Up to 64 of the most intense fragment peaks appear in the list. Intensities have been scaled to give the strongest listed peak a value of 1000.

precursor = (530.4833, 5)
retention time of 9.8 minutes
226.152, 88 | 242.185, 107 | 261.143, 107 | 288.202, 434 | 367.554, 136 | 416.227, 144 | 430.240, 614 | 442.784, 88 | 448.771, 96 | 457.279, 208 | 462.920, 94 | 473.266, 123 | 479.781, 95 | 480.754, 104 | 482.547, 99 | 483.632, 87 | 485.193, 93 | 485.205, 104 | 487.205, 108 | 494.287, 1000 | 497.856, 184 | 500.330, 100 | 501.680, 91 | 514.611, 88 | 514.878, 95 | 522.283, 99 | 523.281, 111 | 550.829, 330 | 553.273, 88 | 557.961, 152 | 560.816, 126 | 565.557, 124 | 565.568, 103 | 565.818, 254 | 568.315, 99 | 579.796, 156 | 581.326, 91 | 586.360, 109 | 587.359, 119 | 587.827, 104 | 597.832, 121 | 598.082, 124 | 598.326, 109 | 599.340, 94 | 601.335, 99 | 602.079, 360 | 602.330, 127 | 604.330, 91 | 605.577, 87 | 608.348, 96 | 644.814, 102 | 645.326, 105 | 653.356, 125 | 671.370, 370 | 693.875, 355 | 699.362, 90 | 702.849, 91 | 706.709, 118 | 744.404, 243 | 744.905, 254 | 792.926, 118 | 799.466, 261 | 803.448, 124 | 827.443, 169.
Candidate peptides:
  [+42.0106]-SNFSSRKKSPTGNDLKSARGAELR - 90%
Modifications: acetylation on the N-terminus; Theoretical neutral mass: 2647.3790 Da; Error: +0.4 ppm; Matched intensity: 41%; Source protein: Sciellin (Scel, Q9EQG3); Precursor neutral mass: 2647.380 Da; Order taken from the database: S1-K8, G12-N13, S17-E22, L23-R24
Peak labels: 288.202 [y2]; 430.240 [y8^2]; 494.287 [y9^2]; 550.829 [y10^2]; 367.554 [y10^3]; 608.348 [y11^2]; 693.875 [y13^2]; 462.920 [y13^3]; 744.404 [y14^2]; 792.926 [y15^2]; 557.961 [y16^3]; 599.340 [y11-H2O^2]; 827.443 [y16-H2O^2]; 480.754 [b8-NH3^2]; 500.330 [internal SRKK]; 744.905 [y14^2+i]

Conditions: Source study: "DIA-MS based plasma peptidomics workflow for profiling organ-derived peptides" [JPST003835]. Sample: Mus musculus. Sample details: material: kidney; extract: endogenous peptide extract. These peptides were analyzed without prior protease digestion. Run on timsTOF HT.